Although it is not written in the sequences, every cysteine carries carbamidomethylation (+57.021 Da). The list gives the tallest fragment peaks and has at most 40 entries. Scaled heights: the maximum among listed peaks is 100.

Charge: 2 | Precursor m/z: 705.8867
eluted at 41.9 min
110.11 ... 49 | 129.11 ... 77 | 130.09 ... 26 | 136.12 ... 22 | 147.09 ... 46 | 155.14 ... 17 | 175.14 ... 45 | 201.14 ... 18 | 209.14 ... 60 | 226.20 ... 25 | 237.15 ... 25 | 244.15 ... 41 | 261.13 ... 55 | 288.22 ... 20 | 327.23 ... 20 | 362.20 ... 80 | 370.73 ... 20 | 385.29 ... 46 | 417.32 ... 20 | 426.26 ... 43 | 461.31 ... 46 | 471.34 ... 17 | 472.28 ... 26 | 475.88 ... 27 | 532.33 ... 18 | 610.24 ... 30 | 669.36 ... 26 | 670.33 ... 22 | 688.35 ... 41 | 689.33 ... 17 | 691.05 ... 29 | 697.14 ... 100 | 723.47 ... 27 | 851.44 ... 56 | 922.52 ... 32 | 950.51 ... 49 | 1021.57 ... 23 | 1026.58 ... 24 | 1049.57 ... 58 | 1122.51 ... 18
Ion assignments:
147.09,y1
261.13,y2
362.20,y3
461.31,y4
688.35,y6
1026.58,y9
385.29,b3
610.24,b5
723.47,b6
851.44,b7
426.26,b7++
950.51,b8
475.88,b8++
1049.57,b9
129.11,y1-H2O
244.15,y2-NH3
1021.57,a9
697.14,p-H2O++
689.33,y6 isotope
Proposed peptide: [Delta:H(2)C(2)]-SRDPQLQVVTNK - more likely than not
Neutral mass: 1409.759 Da

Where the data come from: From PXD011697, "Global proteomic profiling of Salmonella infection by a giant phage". Conditions of this sample: organism: Salmonella enterica serovar Typhimurium; material: cells; medium: M9CA medium with glucose. Proteins were cut into peptides with trypsin. The spectra were recorded on Orbitrap Fusion Lumos. Fragment tolerance: 0.5 m/z.